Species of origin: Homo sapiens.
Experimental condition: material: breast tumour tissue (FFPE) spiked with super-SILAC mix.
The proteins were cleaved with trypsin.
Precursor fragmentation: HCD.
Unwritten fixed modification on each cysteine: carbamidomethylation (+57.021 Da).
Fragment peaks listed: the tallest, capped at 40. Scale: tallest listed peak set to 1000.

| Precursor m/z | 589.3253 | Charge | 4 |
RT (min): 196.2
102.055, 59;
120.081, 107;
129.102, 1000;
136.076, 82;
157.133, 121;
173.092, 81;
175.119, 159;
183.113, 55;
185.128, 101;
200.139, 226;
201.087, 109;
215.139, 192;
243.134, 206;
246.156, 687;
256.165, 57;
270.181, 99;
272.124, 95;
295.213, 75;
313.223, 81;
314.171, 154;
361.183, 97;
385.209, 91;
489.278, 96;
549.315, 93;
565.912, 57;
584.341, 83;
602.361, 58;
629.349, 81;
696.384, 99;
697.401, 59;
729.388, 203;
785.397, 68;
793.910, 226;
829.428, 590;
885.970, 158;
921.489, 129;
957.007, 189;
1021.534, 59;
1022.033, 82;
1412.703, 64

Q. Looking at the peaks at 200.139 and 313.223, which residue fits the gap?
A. Measured gap 113.084 versus residue mass 113.084: a match to leucine or isoleucine (L/I).

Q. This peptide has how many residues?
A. 22 amino acid residues.

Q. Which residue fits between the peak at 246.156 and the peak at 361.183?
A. A difference of 115.027 is observed; it matches aspartate (D), residue mass 115.027.

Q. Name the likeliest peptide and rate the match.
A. AKLEAAIAEAEERGELALKDAR
Chance of being right: 0.99

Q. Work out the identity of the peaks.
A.
102.055	Imm-E
157.133	AI-CO internal
173.092	EA-CO internal
175.119	y1
183.113	b2-NH3
185.128	AI internal
200.139	b2
201.087	EA internal
215.139	LE-CO internal
243.134	LE internal
246.156	y2
256.165	AAI internal
272.124	EAA internal
295.213	b3-H2O
313.223	b3
314.171	LEA internal
361.183	y3
385.209	LEAA internal
489.278	y4
584.341	b6
602.361	y5
629.349	y11 2+
729.388	y13 2+
785.397	y14-NH3 2+
793.910	y14 2+
829.428	y15 2+
885.970	y16 2+
921.489	y17 2+
957.007	y18 2+
1021.534	y19 2+
1022.033	y19 2+ M+1

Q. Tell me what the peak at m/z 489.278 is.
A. m/z 489.278 is identified as y4, representing the last 4 residues (KDAR), charge 1+.

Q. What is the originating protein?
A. Keratin, type II cytoskeletal 7 (KRT7, P08729), residues 330 to 351.